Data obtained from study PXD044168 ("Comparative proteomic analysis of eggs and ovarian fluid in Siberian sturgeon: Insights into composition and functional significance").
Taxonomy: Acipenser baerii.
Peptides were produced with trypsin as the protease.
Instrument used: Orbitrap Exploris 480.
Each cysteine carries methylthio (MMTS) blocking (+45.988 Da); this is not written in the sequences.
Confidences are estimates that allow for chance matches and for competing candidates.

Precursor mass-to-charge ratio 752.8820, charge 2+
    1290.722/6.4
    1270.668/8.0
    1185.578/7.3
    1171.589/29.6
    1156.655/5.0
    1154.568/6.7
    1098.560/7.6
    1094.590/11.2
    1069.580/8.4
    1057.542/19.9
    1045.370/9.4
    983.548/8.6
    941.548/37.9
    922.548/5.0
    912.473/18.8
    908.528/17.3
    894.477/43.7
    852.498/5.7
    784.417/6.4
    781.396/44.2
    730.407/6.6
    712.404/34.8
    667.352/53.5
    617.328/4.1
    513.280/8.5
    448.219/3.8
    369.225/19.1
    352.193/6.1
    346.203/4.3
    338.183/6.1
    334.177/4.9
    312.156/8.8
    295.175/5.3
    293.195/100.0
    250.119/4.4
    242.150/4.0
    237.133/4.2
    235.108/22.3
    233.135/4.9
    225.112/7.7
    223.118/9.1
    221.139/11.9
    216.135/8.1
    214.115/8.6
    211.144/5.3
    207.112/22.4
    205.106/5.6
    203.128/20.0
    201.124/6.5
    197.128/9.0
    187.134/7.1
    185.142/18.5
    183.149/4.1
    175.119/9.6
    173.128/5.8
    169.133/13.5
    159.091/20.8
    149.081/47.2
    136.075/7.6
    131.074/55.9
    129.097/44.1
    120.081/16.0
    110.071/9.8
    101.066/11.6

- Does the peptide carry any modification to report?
  No, there is none to report.

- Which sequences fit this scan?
  SFVNYLNPSNPPR
Estimated confidence: secure, 99%

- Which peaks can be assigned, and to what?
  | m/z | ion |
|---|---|
| 120.08 | imm(F) |
| 136.08 | imm(Y) |
| 175.12 | y1+ |
| 207.11 | a2+ |
| 235.11 | b2+ |
| 334.18 | b3+ |
| 369.23 | y3+ |
| 448.22 | b4+ |
| 667.35 | y6+ |
| 781.40 | y7+ |
| 894.48 | y8+ |
| 1057.54 | y9+ |
| 1154.57 | y10-NH3+ |
| 1171.59 | y10+ |

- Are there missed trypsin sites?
  There are none.

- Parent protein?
  Zona pellucida sperm-binding protein 3 (A0A345CI02, Acipenser ruthenus), residues 6 to 18; it is shared, with other genes numbering 1.

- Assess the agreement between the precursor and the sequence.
  Theoretical m/z = 752.8808, thus error = +1.6 ppm.